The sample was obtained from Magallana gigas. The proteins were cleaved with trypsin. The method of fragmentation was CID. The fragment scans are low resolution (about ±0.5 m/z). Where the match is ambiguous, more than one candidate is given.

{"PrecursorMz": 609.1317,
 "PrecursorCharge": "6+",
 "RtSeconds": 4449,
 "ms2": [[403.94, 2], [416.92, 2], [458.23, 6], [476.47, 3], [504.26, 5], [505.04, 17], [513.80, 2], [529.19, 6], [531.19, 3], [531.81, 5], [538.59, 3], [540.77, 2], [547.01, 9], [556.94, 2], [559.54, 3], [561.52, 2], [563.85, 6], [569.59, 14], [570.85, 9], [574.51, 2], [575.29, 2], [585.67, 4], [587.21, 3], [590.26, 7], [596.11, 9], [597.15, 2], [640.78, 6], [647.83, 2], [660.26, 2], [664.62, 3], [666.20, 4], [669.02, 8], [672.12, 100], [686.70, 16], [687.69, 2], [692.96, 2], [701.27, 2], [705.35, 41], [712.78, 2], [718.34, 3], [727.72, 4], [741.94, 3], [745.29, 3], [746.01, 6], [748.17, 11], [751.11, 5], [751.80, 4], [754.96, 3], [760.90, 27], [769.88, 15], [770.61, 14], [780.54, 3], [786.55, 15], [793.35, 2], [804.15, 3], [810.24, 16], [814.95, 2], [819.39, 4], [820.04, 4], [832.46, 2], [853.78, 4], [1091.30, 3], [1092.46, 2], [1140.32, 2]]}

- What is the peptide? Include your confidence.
  FAKEENLFLMADEVYQHNVYAEGSAFHSFKK (confident)

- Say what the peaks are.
  793.35 y6 | 505.04 y9++ | 569.59 y10++ | 686.70 y12++ | 672.12 y17+++ | 832.46 b7 | 547.01 b9++ | 705.35 b12++ | 769.88 b13++ | 458.23 b4-H2O